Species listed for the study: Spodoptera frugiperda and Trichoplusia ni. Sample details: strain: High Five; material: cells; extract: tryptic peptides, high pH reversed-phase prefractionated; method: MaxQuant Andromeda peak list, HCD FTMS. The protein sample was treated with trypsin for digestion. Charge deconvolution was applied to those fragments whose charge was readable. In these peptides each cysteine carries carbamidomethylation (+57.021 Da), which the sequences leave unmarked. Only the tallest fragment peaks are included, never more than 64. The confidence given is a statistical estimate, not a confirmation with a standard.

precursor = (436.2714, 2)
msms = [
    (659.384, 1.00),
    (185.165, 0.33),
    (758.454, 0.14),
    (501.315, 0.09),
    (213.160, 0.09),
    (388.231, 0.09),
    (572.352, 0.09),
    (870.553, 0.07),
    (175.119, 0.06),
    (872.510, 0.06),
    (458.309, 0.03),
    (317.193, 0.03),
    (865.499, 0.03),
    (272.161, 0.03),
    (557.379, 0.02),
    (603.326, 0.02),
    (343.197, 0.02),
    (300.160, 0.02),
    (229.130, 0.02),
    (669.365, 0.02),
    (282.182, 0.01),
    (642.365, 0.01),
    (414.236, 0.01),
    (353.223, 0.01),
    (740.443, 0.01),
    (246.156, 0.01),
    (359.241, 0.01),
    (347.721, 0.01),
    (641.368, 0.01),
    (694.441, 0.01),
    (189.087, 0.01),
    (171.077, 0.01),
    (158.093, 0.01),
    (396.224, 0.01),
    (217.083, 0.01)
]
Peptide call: IVSALAAAR (99%)
Chemical formula: C38H70N12O11 | Calculated monoisotopic mass: 870.5287 Da | Matched intensity: 85% | Source protein: Cullin-2 (LOC113502276, A0A7E5WGP3) | Residues: 176-184 | Order not shown by the fragments: none
Peak annotations: 158.093 -> y1-NH3, 175.119 -> y1, 185.165 -> a2, 213.160 -> b2, 229.130 -> y2-NH3, 246.156 -> y2, 272.161 -> SAL internal, 282.182 -> b3-H2O, 317.193 -> y3, 343.197 -> SALA internal, 353.223 -> b4-H2O, 388.231 -> y4, 501.315 -> y5, 572.352 -> y6, 641.368 -> y7-H2O, 659.384 -> y7, 740.443 -> y8-H2O, 758.454 -> y8